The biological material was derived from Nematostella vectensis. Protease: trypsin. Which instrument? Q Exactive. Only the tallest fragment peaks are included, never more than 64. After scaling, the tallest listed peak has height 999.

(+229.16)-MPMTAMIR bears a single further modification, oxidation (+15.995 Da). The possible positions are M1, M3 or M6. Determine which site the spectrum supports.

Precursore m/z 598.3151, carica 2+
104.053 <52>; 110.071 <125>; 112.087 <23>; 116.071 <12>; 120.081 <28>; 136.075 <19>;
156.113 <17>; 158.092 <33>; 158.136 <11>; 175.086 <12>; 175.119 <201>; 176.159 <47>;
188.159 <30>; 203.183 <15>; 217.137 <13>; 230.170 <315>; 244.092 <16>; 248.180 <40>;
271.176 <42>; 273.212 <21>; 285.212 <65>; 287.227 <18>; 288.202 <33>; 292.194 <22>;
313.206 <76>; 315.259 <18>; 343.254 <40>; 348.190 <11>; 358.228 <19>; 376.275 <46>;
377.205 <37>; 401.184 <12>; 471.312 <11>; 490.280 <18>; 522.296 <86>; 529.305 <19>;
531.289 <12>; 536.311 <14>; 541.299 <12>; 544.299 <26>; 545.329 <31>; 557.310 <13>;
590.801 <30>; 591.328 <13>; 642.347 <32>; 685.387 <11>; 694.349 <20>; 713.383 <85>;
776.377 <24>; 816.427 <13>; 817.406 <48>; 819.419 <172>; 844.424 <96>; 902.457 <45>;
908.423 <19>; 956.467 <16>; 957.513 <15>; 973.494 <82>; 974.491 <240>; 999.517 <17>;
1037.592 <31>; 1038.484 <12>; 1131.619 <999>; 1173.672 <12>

The answer is M1, corresponding to (+229.16)-M(+15.99)PMTAMIR. ion(s): b1 at 377.205 and y7 at 819.419 | fits: M1 | does not fit: M3. b1 at 377.205, y4 at 490.280 and y7 at 819.419 can be matched with the modification on M1, but not with it on M6.

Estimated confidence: 99%
Ion assignments: imm(M) (104.053), imm(R-NH3) (112.087), y1-NH3 (158.092), y1 (175.119), tag ion (230.170), y2-NH3 (271.176), y2 (288.202), b1 (377.205), y4 (490.280), b3-CH4SO (541.299), y5 (591.328), b4-CH4SO (642.347), b5-CH4SO (713.383), y7 (819.419), b6-CH4SO (844.424), b6 (908.423), b7-CH4SO (957.513)